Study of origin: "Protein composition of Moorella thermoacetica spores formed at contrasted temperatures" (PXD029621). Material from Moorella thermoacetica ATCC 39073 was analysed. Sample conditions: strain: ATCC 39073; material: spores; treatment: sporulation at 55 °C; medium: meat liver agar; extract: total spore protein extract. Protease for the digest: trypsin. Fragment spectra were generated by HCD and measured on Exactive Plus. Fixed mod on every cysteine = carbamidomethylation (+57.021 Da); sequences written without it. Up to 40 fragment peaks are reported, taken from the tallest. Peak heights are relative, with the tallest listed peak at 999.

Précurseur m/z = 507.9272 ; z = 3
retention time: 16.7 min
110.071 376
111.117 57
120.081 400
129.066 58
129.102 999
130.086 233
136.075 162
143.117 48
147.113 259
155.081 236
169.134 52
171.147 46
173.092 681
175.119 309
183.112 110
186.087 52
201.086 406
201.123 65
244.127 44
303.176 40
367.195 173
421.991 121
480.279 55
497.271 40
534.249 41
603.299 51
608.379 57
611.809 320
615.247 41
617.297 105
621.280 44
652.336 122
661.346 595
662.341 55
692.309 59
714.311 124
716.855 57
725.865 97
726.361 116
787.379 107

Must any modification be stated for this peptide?
Negative.

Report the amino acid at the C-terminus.
It is lysine (K).

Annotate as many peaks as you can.
y1 147.11, y3 367.20, y4 480.28, y5 608.38, y8++ 497.27, y10++ 611.81, y11++ 661.35, y12++ 725.87, b2 201.09, y1-H2O 129.10, y1-NH3 130.09, y10-NH3++ 603.30, y11-H2O++ 652.34, y12-H2O++ 716.86, a2 173.09, internal-DK 244.13, imm. Y 136.08, y12++ isotope 726.36

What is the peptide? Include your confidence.
AEVNDRNDKIGYK
Confidence: very strong, 99%
Also possible: none

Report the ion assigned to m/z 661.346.
The peak at m/z 661.346 belongs to y11++, i.e. the last 11 residues (VNDRNDKIGYK), charge 2+.

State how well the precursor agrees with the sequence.
Referenced to the computed m/z of 507.9267, the error is +1.0 ppm.

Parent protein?
Threonine--tRNA ligase (thrS, Q2RHM9), residues 566 to 578 (not unique: other genes encoding it, 1).